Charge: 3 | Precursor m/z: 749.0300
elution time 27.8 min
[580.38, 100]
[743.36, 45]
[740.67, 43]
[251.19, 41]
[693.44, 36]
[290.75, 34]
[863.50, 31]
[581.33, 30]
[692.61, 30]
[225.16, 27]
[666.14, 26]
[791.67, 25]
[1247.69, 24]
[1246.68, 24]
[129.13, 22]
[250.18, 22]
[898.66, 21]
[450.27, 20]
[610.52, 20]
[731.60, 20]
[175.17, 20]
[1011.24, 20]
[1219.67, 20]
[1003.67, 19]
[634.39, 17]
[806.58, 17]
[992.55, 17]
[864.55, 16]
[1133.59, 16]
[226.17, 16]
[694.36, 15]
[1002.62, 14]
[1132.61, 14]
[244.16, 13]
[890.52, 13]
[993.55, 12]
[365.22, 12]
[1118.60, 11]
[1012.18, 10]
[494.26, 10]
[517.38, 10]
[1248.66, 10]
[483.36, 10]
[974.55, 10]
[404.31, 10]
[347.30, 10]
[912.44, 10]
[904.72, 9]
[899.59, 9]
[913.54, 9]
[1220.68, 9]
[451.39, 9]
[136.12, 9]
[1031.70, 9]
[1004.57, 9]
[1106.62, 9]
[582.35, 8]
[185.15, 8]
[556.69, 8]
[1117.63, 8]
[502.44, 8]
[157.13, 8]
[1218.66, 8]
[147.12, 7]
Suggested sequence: HSPQPSPSSSFNEGLLPGNHR 99%
Modifications: none
Chemical formula: C96H145N31O32
Cleavages seen: 10 of 20
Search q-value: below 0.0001
Protein match: Angiomotin-like protein 2 (Amotl2, Q8K371)
Organism: Mus musculus
Order taken from the database: H1-S2, P3-Q4, P5-S6, P7-F11, G14-L15, G18-H20
What each peak is:
[580.38, 100] = y5
[743.36, 45] = precursor-H2O^3
[740.67, 43] = unassigned
[251.19, 41] = unassigned
[693.44, 36] = y6
[290.75, 34] = y5^2
[863.50, 31] = y8
[581.33, 30] = y5 iso1
[692.61, 30] = unassigned
[225.16, 27] = b2
[666.14, 26] = unassigned
[791.67, 25] = unassigned
[1247.69, 24] = unassigned
[1246.68, 24] = unassigned
[129.13, 22] = unassigned
[250.18, 22] = unassigned
[898.66, 21] = y17^2
[450.27, 20] = b4
[610.52, 20] = unassigned
[731.60, 20] = unassigned
[175.17, 20] = y1
[1011.24, 20] = y19^2
[1219.67, 20] = unassigned
[1003.67, 19] = unassigned
[634.39, 17] = b6
[806.58, 17] = y7 or y15^2
[992.55, 17] = y9
[864.55, 16] = y8 iso1
[1133.59, 16] = unassigned
[226.17, 16] = unassigned
[694.36, 15] = y6 iso1
[1002.62, 14] = unassigned
[1132.61, 14] = unassigned
[244.16, 13] = unassigned
[890.52, 13] = unassigned
[993.55, 12] = y9 iso1
[365.22, 12] = unassigned
[1118.60, 11] = unassigned
[1012.18, 10] = unassigned
[494.26, 10] = unassigned
[517.38, 10] = unassigned
[1248.66, 10] = unassigned
[483.36, 10] = y4
[974.55, 10] = y9-H2O or b10-H2O
[404.31, 10] = unassigned
[347.30, 10] = y6^2
[912.44, 10] = unassigned
[904.72, 9] = unassigned
[899.59, 9] = unassigned
[913.54, 9] = unassigned
[1220.68, 9] = unassigned
[451.39, 9] = unassigned
[136.12, 9] = unassigned
[1031.70, 9] = unassigned
[1004.57, 9] = unassigned
[1106.62, 9] = y10
[582.35, 8] = unassigned
[185.15, 8] = unassigned
[556.69, 8] = unassigned
[1117.63, 8] = unassigned
[502.44, 8] = unassigned
[157.13, 8] = y1-H2O
[1218.66, 8] = unassigned
[147.12, 7] = unassigned

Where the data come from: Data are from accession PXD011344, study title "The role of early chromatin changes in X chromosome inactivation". Source species: Mus musculus. The sample: strain: TX1072 female embryonic stem cell line or derived clone; material: embryonic stem cell nuclear extract; extract: anti-FLAG immunoprecipitation, on-bead digest. The proteins underwent trypsin digestion. MS/MS on Orbitrap Fusion, fragmentation by HCD. Low-resolution MS/MS; allow 0.5 m/z on fragment masses.